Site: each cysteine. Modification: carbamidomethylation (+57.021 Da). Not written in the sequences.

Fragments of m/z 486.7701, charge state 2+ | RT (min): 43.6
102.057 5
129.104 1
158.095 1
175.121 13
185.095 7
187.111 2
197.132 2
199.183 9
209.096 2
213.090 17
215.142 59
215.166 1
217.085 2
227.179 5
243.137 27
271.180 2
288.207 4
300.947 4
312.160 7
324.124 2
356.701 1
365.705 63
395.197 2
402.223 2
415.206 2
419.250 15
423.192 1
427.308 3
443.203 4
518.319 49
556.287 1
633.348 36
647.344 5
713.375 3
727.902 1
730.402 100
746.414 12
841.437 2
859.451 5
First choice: IEPDVMIR
Probability correct: 99%
PTMs: none | Formula: C42H73N11O13S | Calculated mass: 971.5110 Da | Intensity explained: 88% | Backbone bonds with an ion: 7 of 7 | Source protein: 2,3,4,5-tetrahydropyridine-2,6-dicarboxylate N-acetyltransferase (dapD, A0A1D2KYQ9) | Organism: Brochothrix thermosphacta | Precursor neutral mass: 971.526 Da
Peak identities:
immonium E	102.06
y_1-NH3+	158.10
y_1+	175.12
int PD-CO	185.10
int PD	213.09
a_2+	215.14
b_2+	243.14
y_2-NH3+	271.18
y_2+	288.21
int PDV	312.16
y_6-H2O++	356.70
y_6++	365.71
y_3-NH3+	402.22
y_3+	419.25
int PDVM	443.20
y_4+	518.32
int PDVMI	556.29
y_5+	633.35
y_6-NH3+	713.38
y_6+	730.40
y_7-H2O+	841.44
y_7+	859.45

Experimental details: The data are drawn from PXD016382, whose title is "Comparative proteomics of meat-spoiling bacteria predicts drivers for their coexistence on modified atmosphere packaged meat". The digest was prepared with trypsin. The peptide ions were fragmented by HCD; the mass spectrometer was Q Exactive HF-X.